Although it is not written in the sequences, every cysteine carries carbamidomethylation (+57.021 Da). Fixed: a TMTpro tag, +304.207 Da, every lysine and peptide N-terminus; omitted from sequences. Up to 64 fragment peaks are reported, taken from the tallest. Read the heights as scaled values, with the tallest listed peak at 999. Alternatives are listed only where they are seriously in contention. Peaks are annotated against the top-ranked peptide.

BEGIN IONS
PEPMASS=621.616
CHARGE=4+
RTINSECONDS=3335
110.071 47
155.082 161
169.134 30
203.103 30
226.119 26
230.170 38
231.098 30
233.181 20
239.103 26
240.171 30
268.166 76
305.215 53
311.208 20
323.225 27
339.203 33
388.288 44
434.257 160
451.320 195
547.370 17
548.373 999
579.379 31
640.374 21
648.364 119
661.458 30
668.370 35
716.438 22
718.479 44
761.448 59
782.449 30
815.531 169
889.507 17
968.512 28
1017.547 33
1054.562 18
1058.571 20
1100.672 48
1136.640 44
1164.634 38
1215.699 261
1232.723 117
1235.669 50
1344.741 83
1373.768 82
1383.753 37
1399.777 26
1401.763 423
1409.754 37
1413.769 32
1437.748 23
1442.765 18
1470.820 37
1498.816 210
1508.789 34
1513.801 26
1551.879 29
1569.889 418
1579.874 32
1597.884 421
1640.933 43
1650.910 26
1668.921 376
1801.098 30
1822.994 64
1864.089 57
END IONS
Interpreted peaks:
m/z 548.373: y2
m/z 1401.763: b7
m/z 1597.884: b9
m/z 1569.889: a9
m/z 1668.921: b10
m/z 1215.699: b5
m/z 1498.816: b8
m/z 451.320: y1
m/z 815.531: y5
m/z 155.082: int. GP
m/z 434.257: b1
m/z 1344.741: b6
m/z 1373.768: a7
m/z 268.166: int. PVA
m/z 1822.994: b12
m/z 305.215: intact tag
m/z 1100.672: b4
m/z 110.071: immonium H
m/z 718.479: y4
m/z 1640.933: a10
m/z 1470.820: a8
m/z 668.370: b3
m/z 339.203: int. APGL
m/z 1579.874: b9-H2O
m/z 782.449: int. PHKD
m/z 661.458: y3
m/z 968.512: int. PHKDQ[+0.9840]G
m/z 1650.910: b10-H2O
m/z 226.119: int. APG
m/z 640.374: a3
Rank 1: EPHKDQ[+0.9840]GPVAPGLPK, probability 99%
Formula: C94[13C]21H186N22[15N]6O31
Monoisotopic mass: 2482.4365 Da
Backbone bonds with an ion: 13 of 14
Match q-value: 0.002
Precursor neutral mass: 2482.435 Da
Stretches of unproven order: P2-H3

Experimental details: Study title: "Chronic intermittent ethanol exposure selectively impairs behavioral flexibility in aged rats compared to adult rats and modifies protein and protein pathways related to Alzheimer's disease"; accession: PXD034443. Biological source: Rattus norvegicus. Sample conditions: material: hippocampus; time: young adult (8 weeks old at start); tmt mix: ethanol gavage and water gavage rats; fraction: 2. Proteins were subjected to digestion with trypsin. Measured on Q Exactive HF.